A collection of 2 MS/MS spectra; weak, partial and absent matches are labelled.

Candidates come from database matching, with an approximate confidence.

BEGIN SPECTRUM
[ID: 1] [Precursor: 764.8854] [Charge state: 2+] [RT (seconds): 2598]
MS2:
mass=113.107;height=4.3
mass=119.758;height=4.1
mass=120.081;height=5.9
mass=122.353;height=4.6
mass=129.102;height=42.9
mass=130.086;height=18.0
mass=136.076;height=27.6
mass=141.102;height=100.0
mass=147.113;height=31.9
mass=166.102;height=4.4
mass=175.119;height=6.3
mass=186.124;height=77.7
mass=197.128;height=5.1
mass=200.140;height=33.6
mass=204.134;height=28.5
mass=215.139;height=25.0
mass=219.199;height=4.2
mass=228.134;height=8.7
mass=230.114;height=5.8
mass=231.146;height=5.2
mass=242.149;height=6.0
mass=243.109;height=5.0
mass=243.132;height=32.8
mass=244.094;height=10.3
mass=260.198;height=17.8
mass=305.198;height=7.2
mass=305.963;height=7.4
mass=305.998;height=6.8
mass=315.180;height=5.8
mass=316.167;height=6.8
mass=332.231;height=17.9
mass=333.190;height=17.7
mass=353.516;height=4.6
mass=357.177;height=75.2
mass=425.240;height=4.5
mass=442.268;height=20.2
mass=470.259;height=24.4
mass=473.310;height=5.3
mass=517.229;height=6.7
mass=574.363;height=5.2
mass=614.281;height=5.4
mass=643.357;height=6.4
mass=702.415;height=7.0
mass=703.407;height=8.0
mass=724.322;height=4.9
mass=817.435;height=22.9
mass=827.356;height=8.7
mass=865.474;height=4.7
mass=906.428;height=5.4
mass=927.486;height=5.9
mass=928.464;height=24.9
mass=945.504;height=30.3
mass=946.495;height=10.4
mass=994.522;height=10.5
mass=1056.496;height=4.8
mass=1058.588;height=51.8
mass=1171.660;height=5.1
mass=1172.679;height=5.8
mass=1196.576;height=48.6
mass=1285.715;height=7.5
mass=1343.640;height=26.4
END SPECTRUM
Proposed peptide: (cam)-KFSDEYTQNVLK
Match confidence: 70%
Other possibilities: K(cam)FSDEYTQNVLK 20%
Ions assigned for the leading candidate:
mz,ion
147.113,y1
260.198,y2
473.310,y4
702.415,y6
865.474,y7
994.522,y8
1196.576,y10
1343.640,y11
186.124,b1
333.190,b2
827.356,b6
129.102,y1-18
130.086,y1-17
315.180,b2-18
316.167,b2-17
305.198,a2
120.081,imm. F
136.076,imm. Y

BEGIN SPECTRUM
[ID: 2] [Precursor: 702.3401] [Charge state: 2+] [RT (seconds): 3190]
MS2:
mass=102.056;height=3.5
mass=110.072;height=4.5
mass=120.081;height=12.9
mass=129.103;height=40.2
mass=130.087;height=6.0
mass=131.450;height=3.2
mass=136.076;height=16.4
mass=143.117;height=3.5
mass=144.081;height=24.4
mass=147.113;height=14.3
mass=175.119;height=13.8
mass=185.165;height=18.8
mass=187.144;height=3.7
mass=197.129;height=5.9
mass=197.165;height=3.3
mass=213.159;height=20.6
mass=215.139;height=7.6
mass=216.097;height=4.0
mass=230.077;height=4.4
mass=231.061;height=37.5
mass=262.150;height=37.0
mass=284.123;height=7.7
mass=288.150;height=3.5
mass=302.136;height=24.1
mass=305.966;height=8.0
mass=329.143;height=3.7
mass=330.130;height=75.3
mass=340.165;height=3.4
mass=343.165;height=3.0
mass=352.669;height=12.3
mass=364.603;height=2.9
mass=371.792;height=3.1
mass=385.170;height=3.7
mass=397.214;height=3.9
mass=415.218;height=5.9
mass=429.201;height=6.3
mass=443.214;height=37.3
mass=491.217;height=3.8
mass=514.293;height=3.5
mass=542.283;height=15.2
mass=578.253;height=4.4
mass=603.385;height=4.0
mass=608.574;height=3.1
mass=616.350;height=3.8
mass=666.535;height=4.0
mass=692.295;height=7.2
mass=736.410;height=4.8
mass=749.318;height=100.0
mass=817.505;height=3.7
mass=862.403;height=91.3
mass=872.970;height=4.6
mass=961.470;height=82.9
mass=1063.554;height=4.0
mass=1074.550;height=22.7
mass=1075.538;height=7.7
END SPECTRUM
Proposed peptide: N(deam)DVIVLGNSNDSR
Match confidence: 50%
Other possibilities: N(deam)DVLVLGNSNDSR 50%
Ions assigned for the leading candidate:
mz,ion
175.119,y1
262.150,y2
491.217,y4
578.253,y5
692.295,y6
749.318,y7
862.403,y8
961.470,y9
1074.550,y10
231.061,b2
330.130,b3
443.214,b4
542.283,b5
302.136,a3
415.218,a4
185.165,internal VI-28
213.159,internal VI
230.077,internal ND

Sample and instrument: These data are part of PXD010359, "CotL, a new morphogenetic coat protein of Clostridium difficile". Species: Clostridioides difficile 630. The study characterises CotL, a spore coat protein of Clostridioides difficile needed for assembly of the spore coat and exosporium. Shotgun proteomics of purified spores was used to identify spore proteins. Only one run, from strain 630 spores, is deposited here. Conditions of this sample: strain: 630; material: spores; extract: total spore proteins, urea 8 M. Proteolytic enzyme: trypsin. Setup: Q Exactive HF, HCD.